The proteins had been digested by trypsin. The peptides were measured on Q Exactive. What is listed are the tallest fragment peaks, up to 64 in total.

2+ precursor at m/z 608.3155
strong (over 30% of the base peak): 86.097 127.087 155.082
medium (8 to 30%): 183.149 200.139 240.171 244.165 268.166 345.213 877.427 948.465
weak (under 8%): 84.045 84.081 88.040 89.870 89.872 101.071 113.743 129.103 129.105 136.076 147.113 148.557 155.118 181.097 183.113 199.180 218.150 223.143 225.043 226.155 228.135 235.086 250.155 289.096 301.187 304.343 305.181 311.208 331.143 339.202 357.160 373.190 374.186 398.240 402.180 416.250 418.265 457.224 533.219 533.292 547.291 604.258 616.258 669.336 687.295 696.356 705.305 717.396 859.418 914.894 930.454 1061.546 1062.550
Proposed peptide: GPIAC[Carbamidomethyl]GIMATPK
Probability: 99%
Other contenders: none found
Molecular formula: C52H90N14O15S2
Calculated monoisotopic mass: 1214.6152 Da
Precursor mass error: +1.1 ppm
Matched intensity: 80%
Bonds covered: 9 of 11
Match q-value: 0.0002
Observed mass: 1214.616 Da
Interpreted peaks: y1 at 147.113, y2 at 244.165, y3 at 345.213, y4 at 416.250, y5 at 547.291, y7 at 717.396, y8 at 877.427, y9 at 948.465, y10 at 1061.546, b2 at 155.082, b3 at 268.166, b4 at 339.202, b7 at 669.336, y1-H2O at 129.103, y2-H2O at 226.155, y4-H2O at 398.240, y8-H2O at 859.418, y9-H2O at 930.454, b3-H2O at 250.155, a2 at 127.087, a3 at 240.171, a4 at 311.208, int AC[Carbamidomethyl]G at 289.096, int C[Carbamidomethyl]GI at 331.143, int GIMA at 373.190, int IAC[Carbamidomethyl]G at 402.180, imm(K-NH3) at 84.081, imm(L/I) at 86.097, y10 M+1 at 1062.550